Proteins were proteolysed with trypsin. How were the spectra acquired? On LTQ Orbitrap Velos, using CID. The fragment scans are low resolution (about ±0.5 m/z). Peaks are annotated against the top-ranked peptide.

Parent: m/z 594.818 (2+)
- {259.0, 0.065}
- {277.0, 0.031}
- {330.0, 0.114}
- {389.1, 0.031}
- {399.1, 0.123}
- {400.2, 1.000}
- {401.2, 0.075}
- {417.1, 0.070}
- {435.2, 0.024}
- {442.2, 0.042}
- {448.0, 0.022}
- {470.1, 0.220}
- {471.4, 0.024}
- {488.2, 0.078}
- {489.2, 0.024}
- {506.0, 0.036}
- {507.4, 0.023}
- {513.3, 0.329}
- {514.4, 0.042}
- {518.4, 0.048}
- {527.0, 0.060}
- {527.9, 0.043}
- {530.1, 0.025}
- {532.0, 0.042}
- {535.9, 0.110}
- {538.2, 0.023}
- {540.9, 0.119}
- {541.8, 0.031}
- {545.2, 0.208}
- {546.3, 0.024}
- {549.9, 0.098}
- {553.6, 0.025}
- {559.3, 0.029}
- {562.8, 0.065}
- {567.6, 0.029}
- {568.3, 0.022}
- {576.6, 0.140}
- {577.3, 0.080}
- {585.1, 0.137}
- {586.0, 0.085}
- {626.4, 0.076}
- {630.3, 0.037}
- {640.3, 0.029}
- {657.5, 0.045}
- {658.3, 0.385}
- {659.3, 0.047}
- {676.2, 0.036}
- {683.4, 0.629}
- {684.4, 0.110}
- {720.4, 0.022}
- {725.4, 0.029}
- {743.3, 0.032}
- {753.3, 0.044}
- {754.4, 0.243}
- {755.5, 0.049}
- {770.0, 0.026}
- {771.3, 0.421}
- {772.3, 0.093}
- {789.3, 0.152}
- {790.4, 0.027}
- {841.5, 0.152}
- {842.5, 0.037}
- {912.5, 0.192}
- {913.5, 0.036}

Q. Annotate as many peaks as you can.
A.
- 400.2: y4+
- 513.3: y5+ +I
- 626.4: y6+ +L
- 683.4: y7+ +G
- 754.4: y8+ +A
- 841.5: y9+ +S
- 912.5: y10+ +A
- 277.0: b2+ +EM[Oxidation]
- 435.2: b4+ +AS
- 676.2: b7+ +AGL
- 789.3: b8+ +I
- 259.0: b2-H2O+
- 330.0: b3-H2O+
- 417.1: b4-H2O+
- 488.2: b5-H2O+
- 545.2: b6-H2O+
- 658.3: b7-H2O+
- 771.3: b8-H2O+
- 401.2: y4+ isotope
- 489.2: b5-H2O+ isotope
- 514.4: y5+ isotope
- 546.3: b6-H2O+ isotope
- 659.3: b7-H2O+ isotope
- 684.4: y7+ isotope
- 755.5: y8+ isotope
- 772.3: b8-H2O+ isotope
- 790.4: b8+ isotope
- 842.5: y9+ isotope
- 913.5: y10+ isotope

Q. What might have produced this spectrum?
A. EM[Oxidation]ASAGLIPGVK
Chance of being right: 99%
Alternatives: -

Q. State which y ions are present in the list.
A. y4, y5, y6, y7, y8, y9 and y10.

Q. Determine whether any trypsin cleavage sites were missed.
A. Zero missed sites.